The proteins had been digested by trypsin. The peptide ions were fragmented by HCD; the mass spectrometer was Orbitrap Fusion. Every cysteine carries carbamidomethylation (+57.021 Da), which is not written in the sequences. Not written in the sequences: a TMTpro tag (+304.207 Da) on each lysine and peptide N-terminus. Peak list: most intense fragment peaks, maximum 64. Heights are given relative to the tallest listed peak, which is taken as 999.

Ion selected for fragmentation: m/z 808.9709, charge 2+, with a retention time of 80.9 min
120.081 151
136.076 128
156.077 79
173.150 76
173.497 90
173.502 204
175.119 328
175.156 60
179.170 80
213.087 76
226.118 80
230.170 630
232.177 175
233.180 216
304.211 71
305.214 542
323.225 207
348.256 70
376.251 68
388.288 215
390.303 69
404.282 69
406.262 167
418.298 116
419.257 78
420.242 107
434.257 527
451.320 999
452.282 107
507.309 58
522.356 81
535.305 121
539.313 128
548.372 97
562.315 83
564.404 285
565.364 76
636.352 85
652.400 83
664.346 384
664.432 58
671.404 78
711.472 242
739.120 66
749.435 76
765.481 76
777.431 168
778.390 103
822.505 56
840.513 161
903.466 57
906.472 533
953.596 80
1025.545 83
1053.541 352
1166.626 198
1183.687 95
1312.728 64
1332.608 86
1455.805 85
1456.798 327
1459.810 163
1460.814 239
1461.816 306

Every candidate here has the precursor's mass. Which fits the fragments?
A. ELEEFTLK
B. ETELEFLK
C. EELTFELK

ETELEFLK, choice B.

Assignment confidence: 99%
Assigned peaks: 451.320 y1, 305.214 intact tag, 906.472 b5, 434.257 b1, 664.346 b3, 1053.541 b6, 564.404 y2, 711.472 y3, 1166.626 b7, 777.431 b4, 406.262 a1, 840.513 y4, 120.081 immonium F, 535.305 b2, 1183.687 y7, 636.352 a3, 1025.545 a6, 953.596 y5, 749.435 a4, 507.309 a2, 822.505 y4-H2O